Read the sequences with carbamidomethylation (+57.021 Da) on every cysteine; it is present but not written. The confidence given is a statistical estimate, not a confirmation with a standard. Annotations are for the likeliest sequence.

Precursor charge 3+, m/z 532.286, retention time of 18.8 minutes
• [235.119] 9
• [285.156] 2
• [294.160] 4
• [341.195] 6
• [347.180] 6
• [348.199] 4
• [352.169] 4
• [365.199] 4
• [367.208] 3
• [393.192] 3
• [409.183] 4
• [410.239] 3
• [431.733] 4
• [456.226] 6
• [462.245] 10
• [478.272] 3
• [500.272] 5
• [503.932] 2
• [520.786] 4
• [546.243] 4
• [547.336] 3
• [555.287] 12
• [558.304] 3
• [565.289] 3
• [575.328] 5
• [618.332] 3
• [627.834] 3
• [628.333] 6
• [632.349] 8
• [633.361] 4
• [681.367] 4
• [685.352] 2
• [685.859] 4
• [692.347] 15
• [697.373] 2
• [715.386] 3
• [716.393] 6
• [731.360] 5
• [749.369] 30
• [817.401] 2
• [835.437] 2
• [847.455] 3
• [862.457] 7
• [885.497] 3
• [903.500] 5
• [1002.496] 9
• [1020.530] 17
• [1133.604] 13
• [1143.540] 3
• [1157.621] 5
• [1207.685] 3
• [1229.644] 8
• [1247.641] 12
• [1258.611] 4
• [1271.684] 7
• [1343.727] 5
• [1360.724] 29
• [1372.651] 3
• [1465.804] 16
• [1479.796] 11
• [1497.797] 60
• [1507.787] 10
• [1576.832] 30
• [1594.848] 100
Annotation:
ion	m/z
y3	341.195
y4	456.226
y5	555.287
y6	692.347
y7	749.369
y8	862.457
y8++	431.733
y10	1020.530
y11	1133.604
y12	1247.641
y13	1360.724
y14	1497.797
b2	235.119
b3	348.199
b4	462.245
b5	575.328
b6	632.349
b7++	367.208
b9	903.500
b10++	520.786
b12++	627.834
y7-H2O	731.360
y10-H2O	1002.496
y12-H2O	1229.644
y13-NH3	1343.727
y14-H2O	1479.796
b5-NH3	558.304
b7-H2O	715.386
b9-H2O	885.497
a5	547.336
precursor	1594.848
int(NIG)	285.156
int(GHVD)	409.183
Possible identities:
  PHLNIGTIGHVDHGK (99%)
Modifications: none | Molecular formula: C70H111N23O20 | Monoisotopic mass: 1593.8376 Da | Explained intensity: 72% | Backbone bonds with an ion: 12 of 14 | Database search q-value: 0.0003 | Protein match: Elongation factor Tu (tuf, A5FIJ9) | Location: 11-25 | Protein's organism: Flavobacterium johnsoniae

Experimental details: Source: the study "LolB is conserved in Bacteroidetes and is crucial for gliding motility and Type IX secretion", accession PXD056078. Organism of origin: Flavobacterium johnsoniae. Protease for the digest: trypsin. Data were collected on timsTOF Pro.